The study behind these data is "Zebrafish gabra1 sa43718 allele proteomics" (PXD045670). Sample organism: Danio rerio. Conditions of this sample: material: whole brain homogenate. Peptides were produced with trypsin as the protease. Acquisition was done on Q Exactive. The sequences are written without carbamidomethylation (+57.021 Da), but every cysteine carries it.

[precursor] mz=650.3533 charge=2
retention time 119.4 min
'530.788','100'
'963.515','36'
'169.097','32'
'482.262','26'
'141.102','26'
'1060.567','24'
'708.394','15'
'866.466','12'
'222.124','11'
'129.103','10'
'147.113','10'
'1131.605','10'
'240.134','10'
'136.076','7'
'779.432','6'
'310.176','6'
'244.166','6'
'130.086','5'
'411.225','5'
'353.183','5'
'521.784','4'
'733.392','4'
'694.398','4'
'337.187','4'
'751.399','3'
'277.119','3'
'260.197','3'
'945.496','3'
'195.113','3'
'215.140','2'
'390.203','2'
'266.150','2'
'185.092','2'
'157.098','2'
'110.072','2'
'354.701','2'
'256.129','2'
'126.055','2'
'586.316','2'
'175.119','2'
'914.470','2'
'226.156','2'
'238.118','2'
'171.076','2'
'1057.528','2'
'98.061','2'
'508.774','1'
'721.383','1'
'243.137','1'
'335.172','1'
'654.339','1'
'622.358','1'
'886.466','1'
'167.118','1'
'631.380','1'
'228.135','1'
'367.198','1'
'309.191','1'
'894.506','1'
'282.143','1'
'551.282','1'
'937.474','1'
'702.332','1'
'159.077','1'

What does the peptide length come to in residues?
The peptide is 13 residues long.

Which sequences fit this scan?
APAPPSAPTVTYK, probability 99%

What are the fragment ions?
129.10  y(1)-H2O
130.09  y(1)-NH3
136.08  imm. Y
141.10  a(2)
147.11  y(1)
157.10  internal PS-CO
159.08  internal SA
167.12  internal PP-CO
169.10  b(2)
185.09  internal PS
195.11  internal PP
222.12  b(3)-H2O
238.12  internal PSA-H2O
240.13  b(3)
256.13  internal PSA
266.15  internal PAP
282.14  internal PPS
309.19  a(4)
310.18  y(2)
337.19  b(4)
353.18  internal APPS
354.70  y(6)²⁺
411.23  y(3)
482.26  y(9)²⁺
521.78  y(10)-H2O²⁺
530.79  y(10)²⁺
551.28  internal PPSAPT
708.39  y(6)
779.43  y(7)
866.47  y(8)
963.52  y(9)
1060.57  y(10)
1131.61  y(11)

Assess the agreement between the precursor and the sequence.
The calculated value is m/z 650.3508, and the resulting error is +3.8 ppm.

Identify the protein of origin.
Calnexin (canx, F1QKS4), residues 57 to 69.